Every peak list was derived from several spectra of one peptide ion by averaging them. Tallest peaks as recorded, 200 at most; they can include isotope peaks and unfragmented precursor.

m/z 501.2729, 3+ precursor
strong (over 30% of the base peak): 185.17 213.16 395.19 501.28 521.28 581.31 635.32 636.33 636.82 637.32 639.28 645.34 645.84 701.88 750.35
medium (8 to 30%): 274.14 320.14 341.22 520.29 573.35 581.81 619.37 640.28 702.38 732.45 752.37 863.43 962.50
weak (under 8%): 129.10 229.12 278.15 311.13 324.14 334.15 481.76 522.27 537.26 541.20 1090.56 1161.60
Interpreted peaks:
| m/z | ion |
|---|---|
| 129.10 | y1-H2O |
| 185.17 | a2 |
| 213.16 | b2 |
| 229.12 | internal DL |
| 278.15 | y2 |
| 341.22 | b3 |
| 481.76 | y8 2+ |
| 501.28 | prec 3+ |
| 520.29 | y4 |
| 537.26 | y9-NH3 2+ |
| 581.31 | y10 2+ |
| 581.81 | y10 2+ iso1 |
| 619.37 | y5 |
| 636.33 | y11-H2O 2+ |
| 636.82 | y11-NH3 2+ |
| 637.32 | y11-NH3 2+ iso1 |
| 645.34 | y11 2+ |
| 645.84 | y11 2+ iso1 |
| 701.88 | y12 2+ |
| 702.38 | y12 2+ iso1 |
| 732.45 | y6 |
| 752.37 | b7-H2O |
| 962.50 | y8 |
| 1090.56 | y9 |
| 1161.60 | y10 |
Putative IDs:
  VLQAQDDLVNKMK	0.99
Modifications: none
Explained intensity: 67%
Order not fixed by the main ion series: N10-K11, M12-K13

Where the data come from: The sample was taken from Zea mays. Fragment ions were generated by CID.